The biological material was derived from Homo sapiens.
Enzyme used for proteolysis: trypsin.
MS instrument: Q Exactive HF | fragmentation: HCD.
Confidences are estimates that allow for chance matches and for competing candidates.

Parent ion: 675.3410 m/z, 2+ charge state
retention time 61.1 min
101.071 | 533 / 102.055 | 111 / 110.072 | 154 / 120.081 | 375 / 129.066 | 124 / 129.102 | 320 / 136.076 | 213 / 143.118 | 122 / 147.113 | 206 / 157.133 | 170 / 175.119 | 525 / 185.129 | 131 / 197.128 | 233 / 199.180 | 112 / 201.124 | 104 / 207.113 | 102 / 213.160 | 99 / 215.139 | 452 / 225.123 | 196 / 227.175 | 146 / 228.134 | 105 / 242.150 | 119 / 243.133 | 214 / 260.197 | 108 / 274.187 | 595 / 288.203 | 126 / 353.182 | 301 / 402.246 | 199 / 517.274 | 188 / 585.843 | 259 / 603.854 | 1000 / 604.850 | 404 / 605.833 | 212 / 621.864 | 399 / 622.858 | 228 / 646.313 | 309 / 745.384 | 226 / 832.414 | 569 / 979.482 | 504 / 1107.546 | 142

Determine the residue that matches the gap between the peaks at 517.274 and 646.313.
Between the peaks lies a gap of 129.039, matching glutamate (E), for which the residue mass is 129.043.

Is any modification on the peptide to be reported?
No, none.

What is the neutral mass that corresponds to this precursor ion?
By the relation M = (m/z − 1.00728) × 2, M is 1348.667 Da.

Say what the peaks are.
175.119 y1 +R | 402.246 y3 +IN | 517.274 y4 +D | 646.313 y5 +E | 745.384 y6 +V | 832.414 y7 +S | 979.482 y8 +F | 1107.546 y9 +Q | 243.133 b2 +EL | 225.123 b2-H2O | 353.182 b3-H2O | 102.055 a1 | 215.139 a2 | 228.134 internal-IN | 242.150 internal-LQ | 101.071 immonium Q | 120.081 immonium F

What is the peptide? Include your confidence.
ELQFSVEDINR (firm, 99%)